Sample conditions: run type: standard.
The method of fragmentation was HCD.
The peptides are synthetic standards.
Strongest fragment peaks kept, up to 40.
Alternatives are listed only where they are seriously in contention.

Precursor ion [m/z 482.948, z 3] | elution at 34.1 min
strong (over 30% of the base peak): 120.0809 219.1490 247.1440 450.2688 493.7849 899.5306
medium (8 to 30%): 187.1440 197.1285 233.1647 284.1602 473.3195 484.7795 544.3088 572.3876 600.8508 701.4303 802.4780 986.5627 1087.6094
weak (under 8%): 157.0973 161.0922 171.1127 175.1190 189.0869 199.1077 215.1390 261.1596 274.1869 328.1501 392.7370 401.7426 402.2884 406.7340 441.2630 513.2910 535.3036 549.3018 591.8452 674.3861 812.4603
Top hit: VFLTSPTEVAKVR
How sure: 99%
Molecular formula: C66H111N17O19; Calculated mass: 1445.8242 Da; Bond coverage: 11 of 12; Measured neutral mass: 1445.822 Da
Assigned peaks:
450.27,y8(2+)
219.15,a2
120.08,immonium F
493.78,y9(2+)
899.53,y8
247.14,b2
544.31,y10(2+)
473.32,y4
986.56,y9
572.39,y5
802.48,y7
701.43,y6
484.78,y9-18(2+)
600.85,y11(2+)
233.16,internal FL-28
1087.61,y10
197.13,internal LT-18
187.14,internal LT-28
401.74,y7(2+)
261.16,internal FL
215.14,internal LT
175.12,y1
161.09,internal TS-28
441.26,y8-18(2+)
392.74,y7-18(2+)
189.09,internal TS
591.85,y11-18(2+)
199.11,internal PT
274.19,y2
535.30,y10-18(2+)
328.15,internal PTE
674.39,y12(2+)
171.11,internal VA